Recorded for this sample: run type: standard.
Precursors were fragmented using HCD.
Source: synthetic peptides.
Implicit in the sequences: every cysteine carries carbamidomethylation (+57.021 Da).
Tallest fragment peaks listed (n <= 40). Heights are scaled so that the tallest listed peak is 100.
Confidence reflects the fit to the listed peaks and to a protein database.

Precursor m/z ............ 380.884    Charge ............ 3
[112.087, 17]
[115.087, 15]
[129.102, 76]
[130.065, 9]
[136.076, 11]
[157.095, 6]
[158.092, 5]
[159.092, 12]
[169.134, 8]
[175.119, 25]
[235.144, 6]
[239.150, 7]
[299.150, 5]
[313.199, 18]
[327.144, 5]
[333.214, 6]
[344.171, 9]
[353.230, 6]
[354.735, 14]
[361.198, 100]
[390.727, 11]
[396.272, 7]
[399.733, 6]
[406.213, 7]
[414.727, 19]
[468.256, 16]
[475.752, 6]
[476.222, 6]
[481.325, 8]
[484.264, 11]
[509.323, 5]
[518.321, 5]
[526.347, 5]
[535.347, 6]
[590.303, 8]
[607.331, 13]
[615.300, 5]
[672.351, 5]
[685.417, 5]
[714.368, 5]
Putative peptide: GVRPVRDWR
Confidence: 99%
Mods: none
Formula: C50H81N19O12
Calculated monoisotopic mass: 1139.6312 Da
Share of listed intensity explained: 72%
Backbone bonds with an ion: 6 of 8
Precursor neutral mass: 1139.630 Da
Ions assigned:
- imm(R-NH3), 112.087
- a2, 129.102
- b2, 157.095
- y1-NH3, 158.092
- imm(W), 159.092
- y1, 175.119
- b3, 313.199
- b6²⁺, 333.214
- y2-NH3, 344.171
- int VRP, 353.230
- y2, 361.198
- b7²⁺, 390.727
- y6-NH3²⁺, 406.213
- y6²⁺, 414.727
- int PVRD, 468.256
- y3, 476.222
- a5, 481.325
- y7-NH3²⁺, 484.264
- b5, 509.323
- y4-NH3, 615.300
- y5-NH3, 714.368